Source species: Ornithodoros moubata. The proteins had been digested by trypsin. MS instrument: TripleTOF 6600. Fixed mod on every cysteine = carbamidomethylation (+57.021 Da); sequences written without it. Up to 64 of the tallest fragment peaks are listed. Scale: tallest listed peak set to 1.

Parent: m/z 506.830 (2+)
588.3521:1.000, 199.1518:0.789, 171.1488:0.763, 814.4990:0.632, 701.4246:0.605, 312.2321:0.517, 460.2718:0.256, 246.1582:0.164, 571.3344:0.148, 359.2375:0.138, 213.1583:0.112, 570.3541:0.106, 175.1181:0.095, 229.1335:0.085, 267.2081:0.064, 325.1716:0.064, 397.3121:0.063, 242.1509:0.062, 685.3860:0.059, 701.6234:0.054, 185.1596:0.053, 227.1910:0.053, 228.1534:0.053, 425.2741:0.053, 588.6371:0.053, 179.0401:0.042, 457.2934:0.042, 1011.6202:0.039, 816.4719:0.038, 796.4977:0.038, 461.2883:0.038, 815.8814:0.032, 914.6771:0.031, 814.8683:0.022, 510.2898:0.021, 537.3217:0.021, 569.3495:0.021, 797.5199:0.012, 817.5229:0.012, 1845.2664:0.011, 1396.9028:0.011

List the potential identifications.
VVLIQTLAR
Posterior probability: 0.99

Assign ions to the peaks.
588.3521,y5
199.1518,b2
171.1488,a2
814.4990,y7
701.4246,y6
312.2321,b3
460.2718,y4
246.1582,y2
571.3344,y5-NH3
359.2375,y3
213.1583,int(VL)
570.3541,y5-H2O
175.1181,y1
229.1335,y2-NH3
242.1509,int(IQ)
457.2934,y8(2+)
796.4977,y7-H2O

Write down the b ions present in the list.
b2 and b3.

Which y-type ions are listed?
y1, y2, y3, y4, y5, y6, y7 and y8.

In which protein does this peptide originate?
Vitellogenin (Vg, B6ZIV7), residues 600 to 608.